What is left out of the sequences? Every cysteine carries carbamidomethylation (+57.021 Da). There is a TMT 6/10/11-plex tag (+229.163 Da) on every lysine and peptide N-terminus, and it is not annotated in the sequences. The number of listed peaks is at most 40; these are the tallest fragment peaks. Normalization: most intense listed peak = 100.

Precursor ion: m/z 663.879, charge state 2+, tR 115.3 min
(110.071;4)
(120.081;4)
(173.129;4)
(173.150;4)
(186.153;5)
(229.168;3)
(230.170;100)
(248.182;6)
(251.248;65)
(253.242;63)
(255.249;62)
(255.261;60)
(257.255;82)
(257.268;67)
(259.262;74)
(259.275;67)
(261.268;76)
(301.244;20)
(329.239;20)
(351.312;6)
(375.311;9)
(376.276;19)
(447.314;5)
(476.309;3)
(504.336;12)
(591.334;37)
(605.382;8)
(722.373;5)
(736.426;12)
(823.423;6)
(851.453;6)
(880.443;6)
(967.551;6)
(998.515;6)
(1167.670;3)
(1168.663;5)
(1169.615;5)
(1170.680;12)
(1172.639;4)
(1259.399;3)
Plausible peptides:
  VFDMTGAK (prob. 0.99)
Mods: only the fixed ones
Chemical formula: C54[13C]8H101N11[15N]2O16S
Backbone bonds with an ion: 7 of 7
Protein: Uncharacterized protein (MGAL_10B045938, A0A8B6C385)
Location: 50-57
Protein's organism: Mytilus galloprovincialis
Stretches of unproven order: none
Matched peaks:
376.276 → y1
447.314 → y2
504.336 → y3
605.382 → y4
736.426 → y5
851.453 → y6
998.515 → y7
329.239 → b1
476.309 → b2
591.334 → b3
722.373 → b4
823.423 → b5
880.443 → b6
301.244 → a1
120.081 → imm(F)
230.170 → whole tag

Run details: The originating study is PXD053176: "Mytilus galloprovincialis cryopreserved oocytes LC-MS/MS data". The sample was prepared from Mytilus galloprovincialis. Recorded for this sample: material: oocytes; multiplexed conditions: seawater control, DMSO 1.5 M, ethylene glycol 1.5 M, each cryoprotectant with flash freezing or monitored slow freezing; fraction: 6. Protease: trypsin. The mass spectrometer was LTQ Orbitrap Elite.